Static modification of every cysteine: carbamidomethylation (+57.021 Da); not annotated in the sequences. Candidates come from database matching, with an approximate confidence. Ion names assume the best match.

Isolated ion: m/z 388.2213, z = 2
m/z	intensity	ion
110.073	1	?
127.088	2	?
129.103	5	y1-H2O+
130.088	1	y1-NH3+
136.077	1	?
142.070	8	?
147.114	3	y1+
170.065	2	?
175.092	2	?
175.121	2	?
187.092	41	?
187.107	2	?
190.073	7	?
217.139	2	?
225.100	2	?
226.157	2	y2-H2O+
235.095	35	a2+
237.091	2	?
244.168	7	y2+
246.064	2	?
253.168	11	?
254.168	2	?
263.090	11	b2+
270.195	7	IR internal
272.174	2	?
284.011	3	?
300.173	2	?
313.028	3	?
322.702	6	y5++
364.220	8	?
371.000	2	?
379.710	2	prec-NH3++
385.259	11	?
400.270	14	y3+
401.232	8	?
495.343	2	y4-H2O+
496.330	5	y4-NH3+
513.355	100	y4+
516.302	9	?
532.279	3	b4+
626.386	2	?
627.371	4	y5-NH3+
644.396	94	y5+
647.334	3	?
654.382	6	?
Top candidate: MMIRPK (99%)
Modifications: none
Molecular formula: C33H62N10O7S2
Error: +4.7 ppm
Share of listed intensity explained: 68%
Bonds covered: 5 of 5
Protein: Fibroleukin (FGL2, Q14314)
Position in protein: 430-435
Protein's organism: Homo sapiens
Measured neutral mass: 774.428 Da

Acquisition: In terms of species, the sample is from Homo sapiens. Digestion: trypsin. Precursor fragmentation: HCD.